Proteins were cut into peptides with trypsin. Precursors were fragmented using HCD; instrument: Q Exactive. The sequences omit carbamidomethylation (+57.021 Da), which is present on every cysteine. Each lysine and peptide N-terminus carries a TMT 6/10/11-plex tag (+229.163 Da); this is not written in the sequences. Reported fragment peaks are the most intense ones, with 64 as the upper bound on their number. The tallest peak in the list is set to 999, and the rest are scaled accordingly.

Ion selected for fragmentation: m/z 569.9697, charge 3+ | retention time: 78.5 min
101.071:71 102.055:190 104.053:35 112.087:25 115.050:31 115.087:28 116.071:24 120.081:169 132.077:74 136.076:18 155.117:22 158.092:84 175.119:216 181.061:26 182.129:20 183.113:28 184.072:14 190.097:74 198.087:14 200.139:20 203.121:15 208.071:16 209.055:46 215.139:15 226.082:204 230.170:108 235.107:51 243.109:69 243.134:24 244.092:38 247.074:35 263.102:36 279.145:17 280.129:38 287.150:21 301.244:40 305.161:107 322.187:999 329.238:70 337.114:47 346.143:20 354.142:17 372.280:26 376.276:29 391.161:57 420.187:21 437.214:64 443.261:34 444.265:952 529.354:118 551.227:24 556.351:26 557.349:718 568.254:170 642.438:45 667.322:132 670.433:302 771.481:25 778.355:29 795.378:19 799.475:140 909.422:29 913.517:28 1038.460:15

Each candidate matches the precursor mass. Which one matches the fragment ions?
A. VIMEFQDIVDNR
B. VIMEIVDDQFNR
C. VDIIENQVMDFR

Which one? C, VDIIENQVMDFR. How many b and y ions does each candidate match? 2 for A, 2 for B and 14 for C.

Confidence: 99%
What each peak is: 101.071 [immonium Q]; 102.055 [immonium E]; 104.053 [immonium M]; 112.087 [immonium R-NH3]; 120.081 [immonium F]; 158.092 [y1-NH3]; 175.119 [y1]; 215.139 [internal IE-CO]; 226.082 [internal EN-H2O]; 230.170 [intact tag]; 235.107 [internal DF-CO]; 243.109 [internal NQ]; 243.134 [internal IE]; 244.092 [internal EN]; 247.074 [internal MD]; 263.102 [internal DF]; 301.244 [a1]; 305.161 [y2-NH3]; 322.187 [y2]; 329.238 [b1]; 346.143 [internal VMD]; 420.187 [y3-NH3]; 437.214 [y3]; 444.265 [b2]; 529.354 [a3]; 551.227 [y4-NH3]; 557.349 [b3]; 568.254 [y4]; 642.438 [a4]; 667.322 [y5]; 670.433 [b4]; 771.481 [a5]; 778.355 [y6-NH3]; 795.378 [y6]; 799.475 [b5]; 909.422 [y7]; 913.517 [b6]; 1038.460 [y8]